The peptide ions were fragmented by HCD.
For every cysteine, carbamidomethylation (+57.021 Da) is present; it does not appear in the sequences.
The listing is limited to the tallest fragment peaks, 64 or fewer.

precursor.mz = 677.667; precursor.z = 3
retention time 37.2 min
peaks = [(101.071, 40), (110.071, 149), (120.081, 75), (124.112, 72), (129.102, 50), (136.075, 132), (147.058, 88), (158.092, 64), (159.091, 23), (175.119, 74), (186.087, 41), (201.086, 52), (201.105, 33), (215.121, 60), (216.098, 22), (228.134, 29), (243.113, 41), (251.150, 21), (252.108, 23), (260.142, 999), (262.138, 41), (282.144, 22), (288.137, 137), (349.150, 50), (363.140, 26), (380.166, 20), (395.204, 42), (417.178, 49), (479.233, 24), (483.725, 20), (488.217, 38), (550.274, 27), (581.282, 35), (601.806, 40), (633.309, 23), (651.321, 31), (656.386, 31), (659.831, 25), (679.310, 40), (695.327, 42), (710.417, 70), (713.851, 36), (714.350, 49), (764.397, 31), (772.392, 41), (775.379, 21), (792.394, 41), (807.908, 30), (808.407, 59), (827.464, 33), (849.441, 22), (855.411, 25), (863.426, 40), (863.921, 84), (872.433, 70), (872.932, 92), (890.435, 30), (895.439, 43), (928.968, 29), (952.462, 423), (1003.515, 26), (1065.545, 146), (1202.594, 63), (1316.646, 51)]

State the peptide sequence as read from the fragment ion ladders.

A precursor at m/z 677.667 with charge 3+ means a neutral mass of 2029.979 Da.

y series, C-terminal end first, starting from the mass of water plus a proton (19.018):
y1 175.119: +156.101 = R
y3 395.204: +220.085 = perhaps G + Y (order unknown)
y4 581.282: +186.078 = W
y5 695.327: +114.045 = N
y6 808.407: +113.080 = L/I
y7 895.439: +87.032 = S
y8 952.462: +57.023 = G
y9 1065.545: +113.083 = L/I
y10 1202.594: +137.049 = H
y11 1316.646: +114.052 = N
Subtracting the last y ion from MH+: 714.34 = residues not identified by this step

b series from the N-terminal end, starting value H+ (1.007):
b2 288.137: +287.130 = perhaps M + R, or T + W (order unknown)
b3 417.178: +129.041 = E
b4 488.217: +71.039 = A

b 488.217 plus y 1316.646 differs from the neutral mass plus two protons by 227.13 = perhaps A + R, or L/I + N, or Q + V (order unknown)

Combined: (287.130 Da)EA(227.13 Da)NHLGSLNW(220.085 Da)R. These steps give only the mass of each gap. Read L as L or I.

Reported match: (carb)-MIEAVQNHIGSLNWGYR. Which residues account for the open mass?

(carb)-MI weighs 287.130, for the gap of 287.130.
VQ weighs 227.127, for the gap of 227.13.
GY weighs 220.085, for the gap of 220.085.
Whole peptide: calculated 2029.979 Da, measured 2029.979.

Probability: 99%
Interpreted peaks:
175.12,y_1
395.20,y_3
581.28,y_4
695.33,y_5
808.41,y_6
895.44,y_7
952.46,y_8
1065.55,y_9
1202.59,y_10
601.81,y_10^2
1316.65,y_11
772.39,y_13^2
807.91,y_14^2
872.43,y_15^2
928.97,y_16^2
288.14,b_2
417.18,b_3
488.22,b_4
483.73,b_8^2
158.09,y_1-NH3
713.85,y_12-H2O^2
863.43,y_15-H2O^2
863.92,y_15-NH3^2
659.83,b_12-H2O^2
147.06,a_1
260.14,a_2
201.09,internal EA
228.13,internal VQ
251.15,internal HI
252.11,internal NH
380.17,internal QNH
479.23,internal VQNH
101.07,imm Q
110.07,imm H
136.08,imm Y
159.09,imm W
714.35,y_12-H2O^2 isotope
872.93,y_15^2 isotope